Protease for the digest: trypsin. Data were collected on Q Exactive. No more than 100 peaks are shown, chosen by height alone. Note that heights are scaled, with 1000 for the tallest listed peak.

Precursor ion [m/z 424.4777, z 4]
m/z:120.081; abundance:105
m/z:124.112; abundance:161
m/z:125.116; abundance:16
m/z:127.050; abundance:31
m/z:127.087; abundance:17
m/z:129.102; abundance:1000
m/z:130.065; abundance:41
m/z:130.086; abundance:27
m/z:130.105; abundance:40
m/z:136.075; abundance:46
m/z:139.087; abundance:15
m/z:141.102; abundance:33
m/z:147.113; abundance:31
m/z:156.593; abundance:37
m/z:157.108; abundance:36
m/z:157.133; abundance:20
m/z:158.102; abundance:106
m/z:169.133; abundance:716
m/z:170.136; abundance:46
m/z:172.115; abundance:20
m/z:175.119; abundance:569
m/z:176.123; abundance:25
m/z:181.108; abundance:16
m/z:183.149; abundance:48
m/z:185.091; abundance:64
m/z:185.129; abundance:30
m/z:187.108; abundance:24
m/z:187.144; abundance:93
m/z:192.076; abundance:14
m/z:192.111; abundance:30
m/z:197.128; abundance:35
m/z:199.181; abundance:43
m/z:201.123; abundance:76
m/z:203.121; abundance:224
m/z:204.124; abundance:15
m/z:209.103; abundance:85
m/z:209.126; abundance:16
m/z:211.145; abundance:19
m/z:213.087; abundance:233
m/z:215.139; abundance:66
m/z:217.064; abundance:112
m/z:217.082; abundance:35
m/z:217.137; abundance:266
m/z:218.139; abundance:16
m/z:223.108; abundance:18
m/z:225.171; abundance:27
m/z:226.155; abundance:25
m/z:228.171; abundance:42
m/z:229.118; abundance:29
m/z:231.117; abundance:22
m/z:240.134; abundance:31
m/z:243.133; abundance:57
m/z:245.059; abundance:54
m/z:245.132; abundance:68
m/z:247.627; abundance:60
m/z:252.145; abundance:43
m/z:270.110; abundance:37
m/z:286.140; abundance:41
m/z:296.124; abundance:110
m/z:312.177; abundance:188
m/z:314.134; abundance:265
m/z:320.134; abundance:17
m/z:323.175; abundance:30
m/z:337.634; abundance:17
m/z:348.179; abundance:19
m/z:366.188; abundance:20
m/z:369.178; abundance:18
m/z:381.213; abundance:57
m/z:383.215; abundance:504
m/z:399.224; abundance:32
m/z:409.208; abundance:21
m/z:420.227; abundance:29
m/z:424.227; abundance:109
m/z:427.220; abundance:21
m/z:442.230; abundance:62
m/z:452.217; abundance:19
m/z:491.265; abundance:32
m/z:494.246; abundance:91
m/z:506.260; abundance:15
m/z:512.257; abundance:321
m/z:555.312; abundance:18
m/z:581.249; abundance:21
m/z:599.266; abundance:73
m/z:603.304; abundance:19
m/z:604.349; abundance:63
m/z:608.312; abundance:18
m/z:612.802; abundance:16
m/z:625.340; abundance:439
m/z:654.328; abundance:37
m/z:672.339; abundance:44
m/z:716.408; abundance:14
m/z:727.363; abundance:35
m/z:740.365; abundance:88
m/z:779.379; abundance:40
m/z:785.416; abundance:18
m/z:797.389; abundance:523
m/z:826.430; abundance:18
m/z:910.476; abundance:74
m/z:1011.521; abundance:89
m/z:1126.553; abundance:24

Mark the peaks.
156.59 -> y2^2+, 157.11 -> y1-H2O, 175.12 -> y1, 176.12 -> y1 13C, 181.11 -> int(AH-CO), 185.09 -> int(PD-CO), 187.14 -> int(TI-CO), 192.11 -> y3^2+, 197.13 -> int(TI-H2O), 201.12 -> int(DL-CO), 203.12 -> int(MV-CO), 204.12 -> int(MV-CO) 13C, 209.10 -> int(AH), 213.09 -> int(PD), 215.14 -> int(TI), 217.08 -> int(DT), 217.14 -> a2, 218.14 -> a2 13C, 226.16 -> int(KP), 228.17 -> int(VK), 229.12 -> int(DL), 231.12 -> int(MV), 243.13 -> int(LE), 245.13 -> b2, 247.63 -> y4-H2O^2+, 286.14 -> int(IGD), 296.12 -> int(PDT-H2O), 312.18 -> y2, 314.13 -> int(PDT), 366.19 -> y3-NH3, 383.22 -> y3, 399.22 -> int(IGDL), 427.22 -> int(PDTI), 442.23 -> int(KPDT), 494.25 -> y4-H2O, 506.26 -> y9^2+, 512.26 -> y4, 599.27 -> int(PDTIGD), 603.30 -> y11-H2O^2+, 608.31 -> y5-NH3, 625.34 -> y5, 740.37 -> y6, 779.38 -> y7-H2O, 785.42 -> b7, 797.39 -> y7, 910.48 -> y8, 1011.52 -> y9, 1126.55 -> y10

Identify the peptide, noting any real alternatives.
IMVKPDTIGDLEAHR (very strong, 99%)